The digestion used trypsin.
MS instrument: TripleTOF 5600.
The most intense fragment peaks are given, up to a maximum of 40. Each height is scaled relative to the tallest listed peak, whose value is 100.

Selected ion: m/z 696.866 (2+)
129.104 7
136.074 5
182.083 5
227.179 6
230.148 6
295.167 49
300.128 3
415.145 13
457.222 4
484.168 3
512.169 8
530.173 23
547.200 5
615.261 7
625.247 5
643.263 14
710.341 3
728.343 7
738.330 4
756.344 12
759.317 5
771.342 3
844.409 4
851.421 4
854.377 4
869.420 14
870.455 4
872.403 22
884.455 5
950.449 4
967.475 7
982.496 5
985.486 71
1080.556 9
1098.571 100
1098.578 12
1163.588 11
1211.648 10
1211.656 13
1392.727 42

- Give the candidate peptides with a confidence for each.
  TKPSDDDLLILY, very high

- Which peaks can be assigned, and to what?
  136.074: imm. Y | 182.083: y1 | 230.148: b2 | 295.167: y2 | 415.145: internal PSDD | 530.173: internal PSDDD | 643.263: internal PSDDDL | 759.317: b7 | 844.409: a8 | 872.403: b8 | 967.475: b9-H2O | 985.486: b9 | 1080.556: b10-H2O | 1098.571: b10 | 1163.588: y10 | 1211.648: b11 | 1392.727: precursor

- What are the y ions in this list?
  y1, y2 and y10.